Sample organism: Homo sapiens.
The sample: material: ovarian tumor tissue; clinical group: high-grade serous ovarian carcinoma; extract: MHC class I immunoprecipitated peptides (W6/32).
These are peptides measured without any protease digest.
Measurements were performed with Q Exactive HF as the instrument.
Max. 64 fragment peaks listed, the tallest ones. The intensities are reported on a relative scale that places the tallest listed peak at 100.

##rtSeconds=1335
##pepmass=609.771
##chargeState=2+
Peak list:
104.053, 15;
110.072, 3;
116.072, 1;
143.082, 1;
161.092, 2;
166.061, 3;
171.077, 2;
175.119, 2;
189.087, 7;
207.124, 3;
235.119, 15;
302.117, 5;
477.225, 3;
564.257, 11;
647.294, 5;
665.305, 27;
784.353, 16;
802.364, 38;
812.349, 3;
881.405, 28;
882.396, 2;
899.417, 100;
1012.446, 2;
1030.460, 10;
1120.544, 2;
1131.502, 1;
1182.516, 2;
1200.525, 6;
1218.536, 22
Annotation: y(8) (899.417), y(7) (802.364), y(8)-H2O (881.405), y(6) (665.305), precursor (1218.536), y(7)-H2O (784.353), int(PH) (235.119), immonium M (104.053), y(5) (564.257), y(9) (1030.460), b(2) (189.087), y(6)-H2O (647.294), b(3)-H2O (302.117), immonium H (110.072), int(PH-CO) (207.124), y(4) (477.225), a(2) (161.092), y(9)-H2O (1012.446), y(1) (175.119), b(2)-H2O (171.077), y(8)-NH3 (882.396), y(10) (1131.502)
What it could be:
- STMPHTSGMNR, 0.99
PTMs: none; Formula: C47H79N17O17S2; Calculated mass: 1217.5281 Da; Share of listed intensity explained: 95%; Bond coverage: 8 of 10; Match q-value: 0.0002; Measured neutral mass: 1217.527 Da; Residues whose order the peaks leave open: G8-N10